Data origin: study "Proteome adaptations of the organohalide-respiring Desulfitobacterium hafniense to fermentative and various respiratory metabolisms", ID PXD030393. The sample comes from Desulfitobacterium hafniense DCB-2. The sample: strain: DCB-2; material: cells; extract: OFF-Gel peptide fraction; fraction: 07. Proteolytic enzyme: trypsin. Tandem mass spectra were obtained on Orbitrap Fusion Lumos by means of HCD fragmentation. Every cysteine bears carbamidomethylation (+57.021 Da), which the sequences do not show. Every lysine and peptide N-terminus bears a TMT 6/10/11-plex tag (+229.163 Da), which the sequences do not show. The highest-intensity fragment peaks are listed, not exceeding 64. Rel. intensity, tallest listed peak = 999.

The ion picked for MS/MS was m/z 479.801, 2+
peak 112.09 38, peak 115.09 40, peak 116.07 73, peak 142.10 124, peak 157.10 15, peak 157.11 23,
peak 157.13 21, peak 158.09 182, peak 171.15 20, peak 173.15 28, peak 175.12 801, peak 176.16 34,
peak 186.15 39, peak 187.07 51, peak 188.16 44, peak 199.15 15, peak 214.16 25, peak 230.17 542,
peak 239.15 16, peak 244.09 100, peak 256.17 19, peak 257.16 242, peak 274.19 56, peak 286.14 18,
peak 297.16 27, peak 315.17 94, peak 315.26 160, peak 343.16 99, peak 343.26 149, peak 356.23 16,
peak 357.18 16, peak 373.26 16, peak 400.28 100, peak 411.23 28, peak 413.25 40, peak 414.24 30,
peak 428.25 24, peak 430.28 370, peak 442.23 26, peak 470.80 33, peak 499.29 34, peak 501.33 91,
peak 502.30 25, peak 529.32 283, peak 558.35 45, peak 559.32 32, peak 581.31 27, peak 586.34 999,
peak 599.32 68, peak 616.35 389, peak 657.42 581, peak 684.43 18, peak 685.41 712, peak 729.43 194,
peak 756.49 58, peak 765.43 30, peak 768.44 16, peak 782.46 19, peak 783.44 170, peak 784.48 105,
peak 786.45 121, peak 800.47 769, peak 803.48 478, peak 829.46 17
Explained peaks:
112.09: immonium R-NH3
157.10: internal GV
157.11: y1-H2O
158.09: y1-NH3
171.15: internal VV-CO
175.12: y1
187.07: internal GE
199.15: internal VV
230.17: whole tag
244.09: internal GEG
256.17: internal GVV
257.16: y2-NH3
274.19: y2
286.14: internal EGV
315.26: a1
343.16: internal GEGV
343.26: b1
356.23: y3-NH3
373.26: y3
400.28: b2
413.25: y4-NH3
430.28: y4
470.80: parent-H2O²⁺
501.33: a3
529.32: b3
558.35: a4
559.32: y5
586.34: b4
599.32: y6-NH3
616.35: y6
657.42: a5
685.41: b5
756.49: a6
784.48: b6
Sequences that fit:
* IGEGVVR	high, 99%
Elemental formula: C39[13C]4H76N11[15N]O12
Explained intensity: 71%
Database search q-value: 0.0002
Protein: 4Fe-4S ferredoxin-type domain-containing protein (Dhaf_3083, B8G045)
Residues: 489-495
Species: Desulfitobacterium hafniense
Residues the ladder does not order: none